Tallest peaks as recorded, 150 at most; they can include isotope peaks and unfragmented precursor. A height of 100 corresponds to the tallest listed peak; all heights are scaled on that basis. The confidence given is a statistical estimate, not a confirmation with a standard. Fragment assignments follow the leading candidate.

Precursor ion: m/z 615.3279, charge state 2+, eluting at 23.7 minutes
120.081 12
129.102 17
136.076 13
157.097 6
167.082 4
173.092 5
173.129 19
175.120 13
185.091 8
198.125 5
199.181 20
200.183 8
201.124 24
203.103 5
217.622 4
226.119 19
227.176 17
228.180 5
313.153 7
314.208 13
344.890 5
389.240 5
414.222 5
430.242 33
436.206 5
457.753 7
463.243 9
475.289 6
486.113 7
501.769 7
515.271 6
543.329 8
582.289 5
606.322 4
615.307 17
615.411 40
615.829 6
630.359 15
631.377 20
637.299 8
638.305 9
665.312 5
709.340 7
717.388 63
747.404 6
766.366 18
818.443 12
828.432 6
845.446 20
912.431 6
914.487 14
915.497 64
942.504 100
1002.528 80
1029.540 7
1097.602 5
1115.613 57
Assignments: a2 173.129 | y1 175.120 | b2 201.124 | int(SPQ) 313.153 | y8-H2O^2 414.222 | y4 430.242 | y9-NH3^2 463.243 | y10^2 515.271 | y5 543.329 | b6-H2O 582.289 | p-H2O^2 606.322 | y6 630.359 | y7 717.388 | y8-NH3 828.432 | y8 845.446 | y9 942.504 | y10 1029.540
Peptide: SLSPQSSLPASR
Assignment confidence: confident, 99%
PTMs: none
Bond coverage: 8 of 11
Taxon: Homo sapiens
Peptide ends: one end was not made by the enzyme
Residues the ladder does not order: S1-L2, P9-S11

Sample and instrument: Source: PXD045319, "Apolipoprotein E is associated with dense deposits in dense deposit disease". The sample was obtained from Homo sapiens. Proteins were proteolysed with trypsin.